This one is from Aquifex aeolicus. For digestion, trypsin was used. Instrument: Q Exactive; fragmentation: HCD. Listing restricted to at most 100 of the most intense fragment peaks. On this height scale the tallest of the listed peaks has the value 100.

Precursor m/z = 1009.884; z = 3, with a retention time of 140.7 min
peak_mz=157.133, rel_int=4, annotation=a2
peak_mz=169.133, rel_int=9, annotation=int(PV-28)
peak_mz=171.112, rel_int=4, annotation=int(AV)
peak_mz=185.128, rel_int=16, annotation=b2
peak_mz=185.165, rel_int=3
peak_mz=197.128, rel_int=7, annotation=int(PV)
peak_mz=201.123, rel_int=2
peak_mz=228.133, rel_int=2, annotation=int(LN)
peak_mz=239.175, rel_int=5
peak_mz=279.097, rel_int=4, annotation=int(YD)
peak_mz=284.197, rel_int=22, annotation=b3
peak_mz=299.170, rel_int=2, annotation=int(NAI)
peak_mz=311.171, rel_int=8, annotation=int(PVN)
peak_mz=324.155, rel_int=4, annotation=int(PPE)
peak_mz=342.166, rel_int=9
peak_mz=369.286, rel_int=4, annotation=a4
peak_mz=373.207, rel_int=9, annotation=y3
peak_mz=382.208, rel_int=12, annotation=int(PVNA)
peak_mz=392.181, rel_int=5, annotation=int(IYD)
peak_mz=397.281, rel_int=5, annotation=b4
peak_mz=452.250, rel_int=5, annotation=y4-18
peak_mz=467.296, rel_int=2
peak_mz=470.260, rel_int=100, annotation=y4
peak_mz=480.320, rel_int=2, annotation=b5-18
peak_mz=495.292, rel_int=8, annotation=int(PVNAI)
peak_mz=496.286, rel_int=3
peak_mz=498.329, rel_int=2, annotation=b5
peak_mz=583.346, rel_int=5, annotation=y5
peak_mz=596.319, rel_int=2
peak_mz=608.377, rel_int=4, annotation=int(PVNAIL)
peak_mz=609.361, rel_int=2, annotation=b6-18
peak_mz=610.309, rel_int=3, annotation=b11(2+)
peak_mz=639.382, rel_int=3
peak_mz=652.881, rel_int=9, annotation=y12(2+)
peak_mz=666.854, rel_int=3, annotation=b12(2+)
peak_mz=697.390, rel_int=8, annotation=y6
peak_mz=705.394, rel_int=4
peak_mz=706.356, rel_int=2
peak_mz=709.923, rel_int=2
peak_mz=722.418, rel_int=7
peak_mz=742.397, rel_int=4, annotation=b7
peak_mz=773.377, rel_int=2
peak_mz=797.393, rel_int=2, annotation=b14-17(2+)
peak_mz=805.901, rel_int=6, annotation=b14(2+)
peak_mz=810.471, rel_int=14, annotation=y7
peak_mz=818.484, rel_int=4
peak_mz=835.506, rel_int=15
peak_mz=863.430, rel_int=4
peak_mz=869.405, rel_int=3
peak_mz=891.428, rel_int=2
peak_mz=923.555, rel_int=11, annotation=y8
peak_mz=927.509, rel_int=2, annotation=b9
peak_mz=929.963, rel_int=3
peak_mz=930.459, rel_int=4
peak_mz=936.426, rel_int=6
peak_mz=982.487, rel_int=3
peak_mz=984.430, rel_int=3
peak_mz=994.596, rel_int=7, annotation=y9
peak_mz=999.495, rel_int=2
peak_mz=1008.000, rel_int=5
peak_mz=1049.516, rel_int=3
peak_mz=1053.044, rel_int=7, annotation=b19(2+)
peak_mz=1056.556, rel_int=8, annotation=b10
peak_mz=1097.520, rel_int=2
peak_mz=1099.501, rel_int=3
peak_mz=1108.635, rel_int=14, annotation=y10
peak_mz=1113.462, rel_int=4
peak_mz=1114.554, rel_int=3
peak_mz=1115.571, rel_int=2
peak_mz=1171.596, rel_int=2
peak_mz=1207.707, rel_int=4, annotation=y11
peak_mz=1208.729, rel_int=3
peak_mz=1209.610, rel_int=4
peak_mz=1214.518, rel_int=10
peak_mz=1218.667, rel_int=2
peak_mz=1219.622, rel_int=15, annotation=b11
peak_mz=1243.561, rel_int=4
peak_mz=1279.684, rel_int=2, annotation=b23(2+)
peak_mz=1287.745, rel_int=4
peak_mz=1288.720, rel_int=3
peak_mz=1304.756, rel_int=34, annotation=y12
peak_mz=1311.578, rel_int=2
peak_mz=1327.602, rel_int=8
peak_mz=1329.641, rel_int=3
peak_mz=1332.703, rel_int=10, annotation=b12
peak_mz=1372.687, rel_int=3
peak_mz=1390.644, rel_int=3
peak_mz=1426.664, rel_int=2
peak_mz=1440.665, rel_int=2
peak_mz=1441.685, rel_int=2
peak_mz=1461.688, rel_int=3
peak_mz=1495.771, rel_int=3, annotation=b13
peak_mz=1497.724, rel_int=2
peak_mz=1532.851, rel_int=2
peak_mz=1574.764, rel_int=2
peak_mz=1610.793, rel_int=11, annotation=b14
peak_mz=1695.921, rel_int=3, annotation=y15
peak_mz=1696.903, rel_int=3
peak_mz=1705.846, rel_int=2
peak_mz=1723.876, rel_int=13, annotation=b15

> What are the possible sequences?
IAVITEDGKEYIYDLPVNAILNIPPEK
Confidence: very strong

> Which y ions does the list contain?
y3, y4, y5, y6, y7, y8, y9, y10, y11, y12 and y15.

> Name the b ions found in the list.
b2, b3, b4, b5, b7, b9, b10, b11, b12, b13, b14, b15, b19 and b23.